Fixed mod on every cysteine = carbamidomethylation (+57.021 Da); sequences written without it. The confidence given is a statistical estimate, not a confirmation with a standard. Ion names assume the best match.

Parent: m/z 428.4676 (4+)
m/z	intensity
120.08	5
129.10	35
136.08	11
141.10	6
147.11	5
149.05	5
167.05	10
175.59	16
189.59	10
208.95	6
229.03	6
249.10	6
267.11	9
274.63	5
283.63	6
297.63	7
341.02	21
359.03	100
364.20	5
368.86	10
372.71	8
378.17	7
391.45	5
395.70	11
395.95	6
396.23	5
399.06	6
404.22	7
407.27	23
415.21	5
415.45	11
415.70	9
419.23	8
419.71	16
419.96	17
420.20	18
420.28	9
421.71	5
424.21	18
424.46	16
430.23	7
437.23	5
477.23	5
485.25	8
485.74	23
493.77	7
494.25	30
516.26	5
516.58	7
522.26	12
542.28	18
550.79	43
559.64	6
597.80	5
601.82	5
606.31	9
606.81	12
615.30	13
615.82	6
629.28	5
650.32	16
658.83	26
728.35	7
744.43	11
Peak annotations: 189.59 [b3-NH3++] | 297.63 [b5-NH3++] | 364.20 [y6-NH3++] | 372.71 [y6++] | 378.17 [b3-NH3] | 421.71 [y7-NH3++] | 424.21 [p-NH3++++] | 424.46 [p-NH3++++ 13C] | 430.23 [y7++] | 485.25 [y12+++] | 485.74 [y8-NH3++] | 494.25 [y8++] | 542.28 [y9-NH3++] | 550.79 [y9++] | 606.31 [y10-H2O++] | 606.81 [y10-NH3++] | 650.32 [y11-NH3++] | 658.83 [y11++]
Putative peptide: KEHSELQDRLERGN, 90%
PTMs: none
Chemical formula: C69H115N25O26
Calculated mass: 1709.8445 Da
Precursor error: -1.9 ppm
Explained intensity: 34%
Bonds covered: 6 of 13
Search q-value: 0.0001
Organism: Homo sapiens
Observed mass: 1709.841 Da
Stretches of unproven order: K1-E2, S4-E5, R9-N14

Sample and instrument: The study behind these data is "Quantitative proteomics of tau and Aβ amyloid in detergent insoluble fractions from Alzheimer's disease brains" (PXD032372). Sample organism: Homo sapiens. Sample conditions: material: frontal cortex; clinical group: Alzheimer's disease. Proteolysis: Lys-N. Instrument used: Orbitrap Eclipse. Fragmentation used: HCD.